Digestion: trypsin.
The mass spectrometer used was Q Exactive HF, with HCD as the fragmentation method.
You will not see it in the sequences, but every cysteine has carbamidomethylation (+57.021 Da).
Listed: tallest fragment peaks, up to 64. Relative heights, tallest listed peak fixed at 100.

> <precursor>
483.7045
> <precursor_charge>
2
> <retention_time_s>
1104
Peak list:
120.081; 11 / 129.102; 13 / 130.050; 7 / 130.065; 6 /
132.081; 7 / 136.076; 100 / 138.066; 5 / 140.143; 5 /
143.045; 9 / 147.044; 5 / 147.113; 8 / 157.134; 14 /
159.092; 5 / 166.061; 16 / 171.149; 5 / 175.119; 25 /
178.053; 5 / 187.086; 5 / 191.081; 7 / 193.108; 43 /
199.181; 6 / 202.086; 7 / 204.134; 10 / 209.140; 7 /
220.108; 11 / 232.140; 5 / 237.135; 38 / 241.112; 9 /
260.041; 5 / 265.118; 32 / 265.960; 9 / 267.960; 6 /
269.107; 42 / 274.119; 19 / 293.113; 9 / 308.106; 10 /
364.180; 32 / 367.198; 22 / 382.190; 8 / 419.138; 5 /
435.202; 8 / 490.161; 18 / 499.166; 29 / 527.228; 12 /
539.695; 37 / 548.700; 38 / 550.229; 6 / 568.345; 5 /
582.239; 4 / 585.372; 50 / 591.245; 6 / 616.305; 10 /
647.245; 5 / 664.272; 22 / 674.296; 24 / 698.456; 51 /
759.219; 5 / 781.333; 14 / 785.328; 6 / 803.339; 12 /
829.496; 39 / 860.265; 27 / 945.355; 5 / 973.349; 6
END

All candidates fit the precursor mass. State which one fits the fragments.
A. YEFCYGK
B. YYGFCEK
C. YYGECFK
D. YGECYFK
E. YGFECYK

Pick A, YEFCYGK. b and y ions that find a matching peak: 7 for A, 2 for B, 2 for C, 2 for D and 2 for E.

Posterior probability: 99%
Assignments: y1 147.113; y2 204.134; y3 367.198; y4 527.228; y5 674.296; y6 803.339; b2 293.113; y1-18 129.102; y6-18 785.328; a2 265.118; imm F 120.081; imm Y 136.076
Looks chimeric with: HMLPTVLR, 2+, precursor 483.78. Ions: y1 175.119; b2 269.107; b3 382.190; y5 585.372; y6 698.456; y7 829.496